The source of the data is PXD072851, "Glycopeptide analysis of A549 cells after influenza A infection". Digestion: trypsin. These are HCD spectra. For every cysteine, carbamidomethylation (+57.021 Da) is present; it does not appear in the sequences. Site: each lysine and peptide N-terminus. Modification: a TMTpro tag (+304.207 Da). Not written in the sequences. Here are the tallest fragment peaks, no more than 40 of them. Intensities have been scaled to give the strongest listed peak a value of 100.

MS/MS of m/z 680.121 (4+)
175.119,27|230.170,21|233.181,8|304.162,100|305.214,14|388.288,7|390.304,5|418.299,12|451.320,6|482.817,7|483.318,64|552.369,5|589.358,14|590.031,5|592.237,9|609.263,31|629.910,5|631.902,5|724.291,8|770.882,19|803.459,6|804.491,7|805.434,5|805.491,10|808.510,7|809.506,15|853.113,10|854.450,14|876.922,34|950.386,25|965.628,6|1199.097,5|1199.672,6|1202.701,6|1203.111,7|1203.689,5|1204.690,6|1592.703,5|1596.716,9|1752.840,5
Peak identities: 175.12 y1, 304.16 y2, 609.26 y4, 724.29 y5, 950.39 y7, 770.88 y10(2+), 1752.84 y12, 876.92 y12(2+), 418.30 b1, 965.63 b3, 483.32 b3(2+), 589.36 b5(2+), 590.03 b8(3+), 805.43 b13(3+), 592.24 y4-NH3, 390.30 a1, 803.46 PDASK internal, 305.21 cleaved tag
Top candidate: IKDPDASKPEDW(kyn)DER
Probability: 90%
Runners-up: nothing close
PTMs: oxidation to kynurenine on W12
Chemical formula: C100[13C]21H192N24[15N]6O39
Theoretical neutral mass: 2716.4490 Da
Explained intensity: 69%
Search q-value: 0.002
Organism: Homo sapiens
Precursor neutral mass: 2716.455 Da
Residues the ladder does not order: K2-D3, P4-D5, A6-K8, P9-E10, W12-D13